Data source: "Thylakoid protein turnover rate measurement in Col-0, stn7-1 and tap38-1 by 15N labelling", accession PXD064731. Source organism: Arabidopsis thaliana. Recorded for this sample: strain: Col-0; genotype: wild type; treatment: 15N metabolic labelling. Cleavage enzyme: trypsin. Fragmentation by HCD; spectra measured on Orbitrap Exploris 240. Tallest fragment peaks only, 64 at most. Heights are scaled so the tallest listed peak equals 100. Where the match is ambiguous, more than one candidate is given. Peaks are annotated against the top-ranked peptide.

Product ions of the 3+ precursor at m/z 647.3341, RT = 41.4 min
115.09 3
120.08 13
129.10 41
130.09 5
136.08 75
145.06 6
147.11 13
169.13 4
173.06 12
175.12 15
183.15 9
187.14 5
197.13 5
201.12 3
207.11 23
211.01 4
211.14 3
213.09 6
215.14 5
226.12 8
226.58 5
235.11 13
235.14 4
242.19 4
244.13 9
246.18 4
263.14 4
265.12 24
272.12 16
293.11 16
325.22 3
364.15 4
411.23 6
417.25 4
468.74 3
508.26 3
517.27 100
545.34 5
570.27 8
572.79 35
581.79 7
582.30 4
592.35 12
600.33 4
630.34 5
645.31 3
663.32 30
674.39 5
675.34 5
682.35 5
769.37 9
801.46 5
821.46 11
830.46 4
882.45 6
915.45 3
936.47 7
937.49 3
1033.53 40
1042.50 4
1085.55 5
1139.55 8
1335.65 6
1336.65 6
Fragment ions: 136.08 (imm Y), 129.10 (y1-H2O), 207.11 (a2), 235.11 (b2), 147.11 (y1), 769.37 (y7), 570.27 (y10++), 1139.55 (y10), 882.45 (y8), 1336.65 (y12 13C), 1335.65 (y12), 130.09 (y1-NH3), 801.46 (b7), 682.35 (y6), 1042.50 (y9), 246.18 (y2), 364.15 (b3), 325.22 (int. KPV)
What it could be: {"YAELKPVPC(+57.02)LSYSDAVK": "confident, 99%"}
Mods: carbamidomethylation on C9; Chemical formula: C88H138N20O27S; Calculated mass: 1938.9761 Da; Explained intensity: 33%; Backbone bonds with an ion: 10 of 16; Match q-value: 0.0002